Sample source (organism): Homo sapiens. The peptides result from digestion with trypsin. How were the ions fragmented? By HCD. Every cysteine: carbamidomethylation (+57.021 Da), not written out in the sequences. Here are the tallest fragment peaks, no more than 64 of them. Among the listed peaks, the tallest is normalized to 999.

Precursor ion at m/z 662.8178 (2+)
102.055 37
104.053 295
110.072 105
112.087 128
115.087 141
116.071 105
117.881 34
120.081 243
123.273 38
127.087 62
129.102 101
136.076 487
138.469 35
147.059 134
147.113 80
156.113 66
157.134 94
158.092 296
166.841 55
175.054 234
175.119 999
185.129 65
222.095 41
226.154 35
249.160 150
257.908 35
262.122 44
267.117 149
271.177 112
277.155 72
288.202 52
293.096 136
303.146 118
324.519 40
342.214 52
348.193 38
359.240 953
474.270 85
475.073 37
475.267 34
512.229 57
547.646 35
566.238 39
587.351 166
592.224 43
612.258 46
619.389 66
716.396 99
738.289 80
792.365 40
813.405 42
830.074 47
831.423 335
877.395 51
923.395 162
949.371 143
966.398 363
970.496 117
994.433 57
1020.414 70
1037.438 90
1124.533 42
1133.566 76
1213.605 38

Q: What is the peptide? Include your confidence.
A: (carb)-MYRDELDALR [99%]

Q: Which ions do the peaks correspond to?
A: 102.055 -> imm. E, 104.053 -> imm. M, 112.087 -> imm. R-NH3, 136.076 -> imm. Y, 147.059 -> a1+, 157.134 -> int. AL-CO, 158.092 -> y1-NH3+, 175.054 -> b1+, 175.119 -> y1+, 185.129 -> int. AL, 271.177 -> y2-NH3+, 288.202 -> y2+, 342.214 -> y3-NH3+, 359.240 -> y3+, 474.270 -> y4+, 587.351 -> y5+, 592.224 -> b4-NH3+, 716.396 -> y6+, 738.289 -> b5+, 813.405 -> y7-H2O+, 831.423 -> y7+, 949.371 -> b7-NH3+, 966.398 -> b7+, 970.496 -> y8-NH3+, 1020.414 -> b8-NH3+, 1037.438 -> b8+, 1133.566 -> y9-NH3+

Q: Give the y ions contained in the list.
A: y1, y2, y3, y4, y5, y6 and y7.

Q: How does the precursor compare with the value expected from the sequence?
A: m/z (calc) = 662.8193; error = -2.3 ppm.